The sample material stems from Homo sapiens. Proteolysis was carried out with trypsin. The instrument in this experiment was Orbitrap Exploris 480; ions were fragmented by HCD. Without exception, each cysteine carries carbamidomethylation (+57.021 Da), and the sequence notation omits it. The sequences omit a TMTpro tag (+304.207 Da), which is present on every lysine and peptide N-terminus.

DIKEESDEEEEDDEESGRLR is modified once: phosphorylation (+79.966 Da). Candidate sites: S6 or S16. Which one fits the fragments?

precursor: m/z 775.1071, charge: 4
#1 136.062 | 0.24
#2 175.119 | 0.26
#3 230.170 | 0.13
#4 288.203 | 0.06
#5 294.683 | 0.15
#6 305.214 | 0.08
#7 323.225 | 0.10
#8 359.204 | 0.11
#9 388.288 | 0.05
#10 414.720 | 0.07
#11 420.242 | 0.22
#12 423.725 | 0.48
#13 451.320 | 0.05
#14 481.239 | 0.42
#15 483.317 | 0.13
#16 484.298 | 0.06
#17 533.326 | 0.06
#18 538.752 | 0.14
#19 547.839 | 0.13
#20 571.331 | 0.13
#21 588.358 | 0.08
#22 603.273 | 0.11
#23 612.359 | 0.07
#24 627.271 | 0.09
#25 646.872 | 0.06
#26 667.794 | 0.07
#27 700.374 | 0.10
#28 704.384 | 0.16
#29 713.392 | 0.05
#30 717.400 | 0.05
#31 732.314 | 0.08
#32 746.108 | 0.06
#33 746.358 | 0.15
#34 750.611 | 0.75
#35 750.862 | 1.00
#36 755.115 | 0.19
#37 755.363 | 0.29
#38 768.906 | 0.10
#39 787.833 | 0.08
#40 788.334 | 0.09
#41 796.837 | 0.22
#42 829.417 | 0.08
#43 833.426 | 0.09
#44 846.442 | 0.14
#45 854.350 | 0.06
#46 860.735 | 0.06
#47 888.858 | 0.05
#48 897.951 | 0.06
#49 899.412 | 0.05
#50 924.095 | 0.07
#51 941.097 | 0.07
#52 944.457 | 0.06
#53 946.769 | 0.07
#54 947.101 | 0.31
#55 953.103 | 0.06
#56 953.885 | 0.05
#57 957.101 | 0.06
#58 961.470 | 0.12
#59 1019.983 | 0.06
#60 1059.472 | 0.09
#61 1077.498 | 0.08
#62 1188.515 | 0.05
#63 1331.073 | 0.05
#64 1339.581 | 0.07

S6 carries the modification: DIKEES[Phospho]DEEEEDDEESGRLR. Ion evidence (y7++ at 423.725, y8++ at 481.239 and y13++ at 796.837) fits S6, not S16.

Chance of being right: 99%
Annotated peaks: 175.119 (y1+), 288.203 (y2+), 294.683 (y5++), 305.214 (cleaved tag), 359.204 (y6++), 414.720 (y7-H2O++), 420.242 (b1+), 423.725 (y7++), 481.239 (y8++), 483.317 (b3++), 484.298 (y4-NH3+), 533.326 (b2+), 538.752 (y9++), 547.839 (b4++), 571.331 (y5-NH3+), 588.358 (y5+), 603.273 (y10++), 612.359 (b5++), 646.872 (b6-H3PO4++), 667.794 (y11++), 700.374 (y6-NH3+), 704.384 (b7-H3PO4++), 717.400 (y6+), 732.314 (y12++), 750.611 (p-H3PO4++++), 750.862 (p-H3PO4++++ M+1), 768.906 (b8-H3PO4++), 787.833 (y13-H2O++), 788.334 (y13-H2O++ M+1), 796.837 (y13++), 829.417 (y7-NH3+), 833.426 (b9-H3PO4++), 846.442 (y7+), 854.350 (y14++), 888.858 (y15-H3PO4++), 897.951 (b10-H3PO4++), 961.470 (y8+), 1019.983 (b12-H3PO4++), 1059.472 (y9-NH3+), 1077.498 (b13-H3PO4++), 1188.515 (y10-NH3+), 1331.073 (y19-NH3++), 1339.581 (y19++)